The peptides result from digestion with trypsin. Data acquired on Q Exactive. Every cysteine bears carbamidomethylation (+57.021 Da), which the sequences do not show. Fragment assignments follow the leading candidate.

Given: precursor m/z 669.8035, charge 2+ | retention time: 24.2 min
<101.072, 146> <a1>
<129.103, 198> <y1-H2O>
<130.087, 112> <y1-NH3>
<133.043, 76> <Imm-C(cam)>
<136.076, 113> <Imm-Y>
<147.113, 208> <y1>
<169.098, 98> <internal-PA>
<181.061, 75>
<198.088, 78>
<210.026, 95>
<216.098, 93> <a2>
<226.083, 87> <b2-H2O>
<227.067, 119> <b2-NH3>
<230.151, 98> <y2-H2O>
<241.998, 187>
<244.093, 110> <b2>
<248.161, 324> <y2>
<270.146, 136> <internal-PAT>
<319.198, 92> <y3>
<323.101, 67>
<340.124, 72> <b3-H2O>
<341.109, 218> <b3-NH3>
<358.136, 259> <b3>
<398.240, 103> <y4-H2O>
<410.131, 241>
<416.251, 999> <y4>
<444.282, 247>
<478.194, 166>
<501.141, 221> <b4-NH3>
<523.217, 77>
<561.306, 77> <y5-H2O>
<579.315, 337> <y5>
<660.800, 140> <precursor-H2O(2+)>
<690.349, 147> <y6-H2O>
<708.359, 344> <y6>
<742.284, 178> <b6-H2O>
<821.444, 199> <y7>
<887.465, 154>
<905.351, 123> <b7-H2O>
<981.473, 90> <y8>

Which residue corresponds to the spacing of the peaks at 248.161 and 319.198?
That is a gap of 71.037, so it matches alanine (A) (residue mass 71.037).

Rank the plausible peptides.
QDNCIEYPATK 0.99